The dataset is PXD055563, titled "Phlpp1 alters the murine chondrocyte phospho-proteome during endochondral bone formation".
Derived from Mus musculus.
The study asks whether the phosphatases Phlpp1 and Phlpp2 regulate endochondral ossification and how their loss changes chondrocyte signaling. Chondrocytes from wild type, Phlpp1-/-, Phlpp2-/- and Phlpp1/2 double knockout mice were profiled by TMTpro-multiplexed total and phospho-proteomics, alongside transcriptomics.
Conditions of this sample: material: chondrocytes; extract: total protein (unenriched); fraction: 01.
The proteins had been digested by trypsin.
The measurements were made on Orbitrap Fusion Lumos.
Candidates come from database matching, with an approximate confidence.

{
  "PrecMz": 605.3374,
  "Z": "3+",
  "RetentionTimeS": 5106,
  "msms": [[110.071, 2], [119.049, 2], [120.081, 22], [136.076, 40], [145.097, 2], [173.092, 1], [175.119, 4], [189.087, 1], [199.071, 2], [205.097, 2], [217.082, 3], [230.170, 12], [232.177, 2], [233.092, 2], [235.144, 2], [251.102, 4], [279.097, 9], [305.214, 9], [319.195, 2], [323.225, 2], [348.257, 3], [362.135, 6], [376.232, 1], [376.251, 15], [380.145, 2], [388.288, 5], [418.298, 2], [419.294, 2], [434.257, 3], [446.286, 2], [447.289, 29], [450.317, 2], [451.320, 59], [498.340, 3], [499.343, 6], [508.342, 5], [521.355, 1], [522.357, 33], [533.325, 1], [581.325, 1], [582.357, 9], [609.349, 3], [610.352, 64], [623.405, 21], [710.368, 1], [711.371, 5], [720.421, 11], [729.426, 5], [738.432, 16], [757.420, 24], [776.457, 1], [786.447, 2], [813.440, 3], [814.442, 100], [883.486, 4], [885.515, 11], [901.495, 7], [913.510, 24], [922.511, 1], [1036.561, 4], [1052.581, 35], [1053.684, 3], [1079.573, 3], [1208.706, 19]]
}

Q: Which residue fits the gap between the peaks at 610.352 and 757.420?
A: The distance between the peaks is 147.068, which fits the residue mass of phenylalanine (F), 147.068.

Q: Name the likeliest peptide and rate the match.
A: (tmtpro)-AAYFGVYDTAK(tmtpro) (near certain, 99%)

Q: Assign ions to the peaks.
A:
- 814.442: b5
- 610.352: b3
- 451.320: y1
- 136.076: imm. Y
- 522.357: y2
- 447.289: b2
- 757.420: b4
- 913.510: b6
- 120.081: imm. F
- 623.405: y3
- 738.432: y4
- 376.251: b1
- 720.421: y4-H2O
- 885.515: a6
- 582.357: a3
- 305.214: whole tag
- 279.097: internal YD
- 901.495: y5
- 362.135: internal YDT-H2O
- 729.426: a4
- 711.371: y10-NH3++
- 251.102: internal YD-CO
- 883.486: y5-H2O
- 348.257: a1
- 217.082: internal DT
- 419.294: a2
- 380.145: internal YDT
- 145.097: internal TA-CO
- 205.097: internal FG
- 199.071: internal DT-H2O
- 786.447: a5
- 189.087: internal DT-CO
- 173.092: internal TA

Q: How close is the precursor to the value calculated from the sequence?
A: Theoretical m/z = 605.3375, thus error = -0.2 ppm.